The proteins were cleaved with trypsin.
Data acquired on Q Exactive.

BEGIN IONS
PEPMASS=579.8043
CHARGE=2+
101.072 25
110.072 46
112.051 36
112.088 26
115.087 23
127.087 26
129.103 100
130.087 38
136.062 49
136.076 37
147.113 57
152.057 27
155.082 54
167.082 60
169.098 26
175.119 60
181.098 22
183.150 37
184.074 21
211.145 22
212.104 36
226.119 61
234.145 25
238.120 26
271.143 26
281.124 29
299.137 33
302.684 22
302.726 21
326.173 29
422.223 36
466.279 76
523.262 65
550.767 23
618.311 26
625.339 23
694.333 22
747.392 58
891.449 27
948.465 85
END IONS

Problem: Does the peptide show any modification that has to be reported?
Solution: No reportable modification.

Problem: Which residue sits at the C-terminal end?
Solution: K, that is, lysine.

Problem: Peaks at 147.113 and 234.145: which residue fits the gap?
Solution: It works out to 87.032, which fits serine (S) (residue mass 87.032).

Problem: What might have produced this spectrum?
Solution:
1. LPGGSPLDSTSK, confident

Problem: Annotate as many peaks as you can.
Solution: y1-H2O 129.103, y10 948.465, y11 2+ 523.262, y7 747.392, y1 147.113, y1-NH3 130.087, a2 183.150, int(PGG) 212.104, y4 422.223, int(PGGS) 299.137, int(PLD) 326.173, y9 891.449, y2 234.145, b2 211.145

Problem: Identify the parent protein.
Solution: Elongation factor 2 (cot-3, Q96X45), residues 805 to 816.

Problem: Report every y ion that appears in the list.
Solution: y1, y2, y4, y7, y9, y10 and y11.

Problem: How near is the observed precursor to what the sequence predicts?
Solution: Theory gives m/z 579.8037; the error is then +1.1 ppm.

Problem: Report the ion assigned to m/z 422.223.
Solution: The peak at m/z 422.223 is y4: the last 4 residues (STSK), charge 1+.